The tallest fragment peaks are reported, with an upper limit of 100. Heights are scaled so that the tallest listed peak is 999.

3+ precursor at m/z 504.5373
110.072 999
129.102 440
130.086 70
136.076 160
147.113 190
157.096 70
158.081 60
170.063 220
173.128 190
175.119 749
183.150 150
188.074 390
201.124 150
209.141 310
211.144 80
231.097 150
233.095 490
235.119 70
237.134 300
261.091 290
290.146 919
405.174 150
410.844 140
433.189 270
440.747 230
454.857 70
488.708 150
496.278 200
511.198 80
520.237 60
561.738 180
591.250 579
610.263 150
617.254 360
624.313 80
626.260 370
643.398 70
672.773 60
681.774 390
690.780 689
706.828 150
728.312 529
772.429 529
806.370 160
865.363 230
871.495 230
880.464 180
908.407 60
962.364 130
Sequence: MEEEQHHWDDR (99%)
Modified residues: none
Theoretical neutral mass: 1510.5895 Da
Bonds covered: 9 of 10
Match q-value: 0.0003
Protein: Zinc finger RNA-binding protein (Zfr, O88532)
Position in protein: 671-681
Organism: Mus musculus
Neutral mass: 1510.590 Da
Residues the ladder does not order: E4-Q5
Explained peaks: 110.072 is immonium H, 290.146 is y2, 175.119 is y1, 690.780 is y10(2+), 591.250 is y4, 728.312 is y5, 233.095 is a2, 681.774 is y10-18(2+), 626.260 is y9(2+), 617.254 is y9-18(2+), 261.091 is b2, 433.189 is y6(2+), 865.363 is y6, 561.738 is y8(2+), 405.174 is y3, 488.708 is y7-17(2+)

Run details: The analysed material came from Mus musculus. Conditions of this sample: material: brain. enzyme=trypsin. Analysis was carried out on Q Exactive.